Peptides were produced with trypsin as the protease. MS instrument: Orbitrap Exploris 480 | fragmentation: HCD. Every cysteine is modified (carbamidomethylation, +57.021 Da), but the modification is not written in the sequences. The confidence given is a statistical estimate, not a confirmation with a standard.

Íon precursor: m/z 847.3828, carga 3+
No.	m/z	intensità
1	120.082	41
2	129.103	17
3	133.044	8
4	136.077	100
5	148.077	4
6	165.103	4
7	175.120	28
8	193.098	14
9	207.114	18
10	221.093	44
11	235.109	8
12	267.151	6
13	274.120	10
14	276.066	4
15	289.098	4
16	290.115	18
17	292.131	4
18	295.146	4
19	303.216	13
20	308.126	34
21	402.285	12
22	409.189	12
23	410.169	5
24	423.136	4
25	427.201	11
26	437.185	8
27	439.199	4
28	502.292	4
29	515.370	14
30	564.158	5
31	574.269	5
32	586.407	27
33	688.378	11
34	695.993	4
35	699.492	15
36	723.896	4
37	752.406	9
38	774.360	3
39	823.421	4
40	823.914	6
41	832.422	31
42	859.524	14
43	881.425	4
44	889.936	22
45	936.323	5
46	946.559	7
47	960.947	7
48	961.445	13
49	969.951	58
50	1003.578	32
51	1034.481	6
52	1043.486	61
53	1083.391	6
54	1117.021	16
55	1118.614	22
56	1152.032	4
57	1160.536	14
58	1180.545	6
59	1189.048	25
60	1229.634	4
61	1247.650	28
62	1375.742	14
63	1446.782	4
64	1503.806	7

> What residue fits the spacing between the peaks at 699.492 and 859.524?
The observed gap, 160.032, agrees with the residue mass of cysteine (C) with carbamidomethylation, 160.031.

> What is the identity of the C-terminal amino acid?
R = arginine.

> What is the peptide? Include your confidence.
YGSFFCDCGAKEDGSCLALVKR
Estimated confidence: high, 99%

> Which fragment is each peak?
  136.077 imm(Y)
  1043.486 y18^2
  969.951 y17^2
  221.093 b2
  120.082 imm(F)
  308.126 b3
  1003.578 y9
  832.422 y15^2
  175.120 y1
  1247.650 y11
  586.407 y5
  1189.048 y21^2
  1118.614 y10
  889.936 y16^2
  290.115 b3-H2O
  207.114 int(SF-CO)
  1117.021 y19^2
  699.492 y6
  515.370 y4
  1375.742 y12
  859.524 y7
  193.098 a2
  1160.536 y20^2
  961.445 y17-NH3^2
  303.216 y2
  402.285 y3
  688.378 y12^2
  274.120 int(GSF-H2O)
  752.406 y14^2
  133.044 imm(C(cam))
  437.185 b4-H2O
  235.109 int(SF)
  960.947 y17-H2O^2
  946.559 y8
  1503.806 y14
  823.914 y15-NH3^2
  1180.545 y21-NH3^2
  267.151 int(FF-CO)
  1034.481 y18-H2O^2
  502.292 y9^2
  276.066 int(CD)
  1446.782 y13
  289.098 int(CGA)
  881.425 y16-NH3^2
  1152.032 y20-NH3^2
  723.896 y13^2
  292.131 int(GSF)
  1229.634 y11-H2O
  823.421 y15-H2O^2
  423.136 int(FCD)
  295.146 int(FF)
  439.199 int(GSFF)

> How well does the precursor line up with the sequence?
The error is -1.1 ppm, given a calculated m/z of 847.3837.

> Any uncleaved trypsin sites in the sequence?
After K11 and K21; 2 in total.

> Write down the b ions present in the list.
b2 and b3.

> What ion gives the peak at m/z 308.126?
The peak at m/z 308.126 is assigned to b3, which represents the first 3 residues (YGS), charge 1+.